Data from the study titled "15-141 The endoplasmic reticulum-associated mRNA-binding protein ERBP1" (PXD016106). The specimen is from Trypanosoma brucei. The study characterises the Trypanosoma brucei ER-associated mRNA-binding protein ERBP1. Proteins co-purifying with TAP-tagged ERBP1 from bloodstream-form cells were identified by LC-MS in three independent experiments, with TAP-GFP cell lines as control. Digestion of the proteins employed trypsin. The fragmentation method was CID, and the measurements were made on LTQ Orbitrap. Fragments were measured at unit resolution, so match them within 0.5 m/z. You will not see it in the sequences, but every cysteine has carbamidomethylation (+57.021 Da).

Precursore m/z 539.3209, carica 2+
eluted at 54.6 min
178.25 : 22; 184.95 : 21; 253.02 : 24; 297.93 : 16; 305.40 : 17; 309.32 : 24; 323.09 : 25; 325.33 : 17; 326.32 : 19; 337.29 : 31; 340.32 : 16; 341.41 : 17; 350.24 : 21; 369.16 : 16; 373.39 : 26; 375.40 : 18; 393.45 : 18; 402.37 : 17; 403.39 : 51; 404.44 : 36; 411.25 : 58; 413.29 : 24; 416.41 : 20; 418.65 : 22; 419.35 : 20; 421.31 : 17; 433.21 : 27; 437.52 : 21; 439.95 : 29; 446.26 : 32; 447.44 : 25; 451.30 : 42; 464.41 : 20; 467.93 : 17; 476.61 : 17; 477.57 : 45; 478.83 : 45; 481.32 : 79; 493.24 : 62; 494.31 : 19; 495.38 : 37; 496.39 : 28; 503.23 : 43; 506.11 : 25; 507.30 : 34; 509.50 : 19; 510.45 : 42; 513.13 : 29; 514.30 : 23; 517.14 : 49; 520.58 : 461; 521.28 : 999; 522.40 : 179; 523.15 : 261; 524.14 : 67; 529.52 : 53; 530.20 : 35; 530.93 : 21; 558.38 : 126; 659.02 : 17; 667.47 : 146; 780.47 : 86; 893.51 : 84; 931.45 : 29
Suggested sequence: ALLLFFPEK, probability 0.99
Modifications: none; Monoisotopic mass: 1076.6270 Da; Error: +0.2 ppm; Intensity explained: 14%; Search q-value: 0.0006; Measured neutral mass: 1076.627 Da
Peak labels:
178.25 : 22 "?"; 184.95 : 21 "?"; 253.02 : 24 "?"; 297.93 : 16 "?"; 305.40 : 17 "?"; 309.32 : 24 "?"; 323.09 : 25 "?"; 325.33 : 17 "?"; 326.32 : 19 "?"; 337.29 : 31 "?"; 340.32 : 16 "?"; 341.41 : 17 "?"; 350.24 : 21 "?"; 369.16 : 16 "?"; 373.39 : 26 "?"; 375.40 : 18 "?"; 393.45 : 18 "?"; 402.37 : 17 "?"; 403.39 : 51 "?"; 404.44 : 36 "?"; 411.25 : 58 "b4+"; 413.29 : 24 "?"; 416.41 : 20 "?"; 418.65 : 22 "?"; 419.35 : 20 "?"; 421.31 : 17 "?"; 433.21 : 27 "?"; 437.52 : 21 "?"; 439.95 : 29 "?"; 446.26 : 32 "?"; 447.44 : 25 "?"; 451.30 : 42 "?"; 464.41 : 20 "?"; 467.93 : 17 "?"; 476.61 : 17 "?"; 477.57 : 45 "?"; 478.83 : 45 "?"; 481.32 : 79 "?"; 493.24 : 62 "?"; 494.31 : 19 "?"; 495.38 : 37 "?"; 496.39 : 28 "?"; 503.23 : 43 "y4-NH3+"; 506.11 : 25 "?"; 507.30 : 34 "?"; 509.50 : 19 "?"; 510.45 : 42 "?"; 513.13 : 29 "?"; 514.30 : 23 "?"; 517.14 : 49 "?"; 520.58 : 461 "?"; 521.28 : 999 "?"; 522.40 : 179 "?"; 523.15 : 261 "?"; 524.14 : 67 "?"; 529.52 : 53 "?"; 530.20 : 35 "?"; 530.93 : 21 "?"; 558.38 : 126 "b5+"; 659.02 : 17 "?"; 667.47 : 146 "y5+"; 780.47 : 86 "y6+"; 893.51 : 84 "y7+"; 931.45 : 29 "?"